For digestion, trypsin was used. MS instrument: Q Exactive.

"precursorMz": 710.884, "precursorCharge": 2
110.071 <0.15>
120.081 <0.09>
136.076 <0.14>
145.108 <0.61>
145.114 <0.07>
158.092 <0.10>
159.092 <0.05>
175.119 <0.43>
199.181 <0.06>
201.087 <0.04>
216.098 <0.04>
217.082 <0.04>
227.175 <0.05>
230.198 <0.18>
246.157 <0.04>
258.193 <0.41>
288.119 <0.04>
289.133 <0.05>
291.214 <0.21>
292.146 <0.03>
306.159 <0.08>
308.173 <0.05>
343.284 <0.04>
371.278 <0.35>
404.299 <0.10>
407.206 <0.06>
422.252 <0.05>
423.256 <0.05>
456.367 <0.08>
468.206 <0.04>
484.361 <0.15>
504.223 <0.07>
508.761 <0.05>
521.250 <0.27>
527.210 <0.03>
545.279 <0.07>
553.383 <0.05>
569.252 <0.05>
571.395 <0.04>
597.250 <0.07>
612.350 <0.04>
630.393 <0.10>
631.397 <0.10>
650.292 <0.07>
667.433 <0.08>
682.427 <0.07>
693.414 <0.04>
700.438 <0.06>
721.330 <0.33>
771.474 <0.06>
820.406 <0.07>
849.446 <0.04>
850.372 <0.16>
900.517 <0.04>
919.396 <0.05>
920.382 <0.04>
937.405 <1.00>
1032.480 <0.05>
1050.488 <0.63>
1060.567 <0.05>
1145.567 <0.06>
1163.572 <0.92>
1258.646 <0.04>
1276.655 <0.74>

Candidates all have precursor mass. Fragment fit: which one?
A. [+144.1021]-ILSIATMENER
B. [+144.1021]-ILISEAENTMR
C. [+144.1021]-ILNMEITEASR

Candidate B. b and y ions matched: 7 for A, 17 for B and 5 for C.

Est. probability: 99%
Assignments:
175.119 → y1 +R
306.159 → y2 +M
407.206 → y3 +T
521.250 → y4 +N
650.292 → y5 +E
721.330 → y6 +A
850.372 → y7 +E
937.405 → y8 +S
1050.488 → y9 +I
1163.572 → y10 +L
258.193 → b1 +[+144.1021]-I
371.278 → b2 +L
484.361 → b3 +I
571.395 → b4 +S
700.438 → b5 +E
771.474 → b6 +A
900.517 → b7 +E
158.092 → y1-NH3
289.133 → y2-NH3
504.223 → y4-NH3
919.396 → y8-H2O
920.382 → y8-NH3
1032.480 → y9-H2O
1145.567 → y10-H2O
553.383 → b4-H2O
682.427 → b5-H2O
230.198 → a1
343.284 → a2
456.367 → a3
199.181 → int. LI-CO
201.087 → int. EA
216.098 → int. NT
217.082 → int. SE
227.175 → int. LI
288.119 → int. SEA
145.108 → whole tag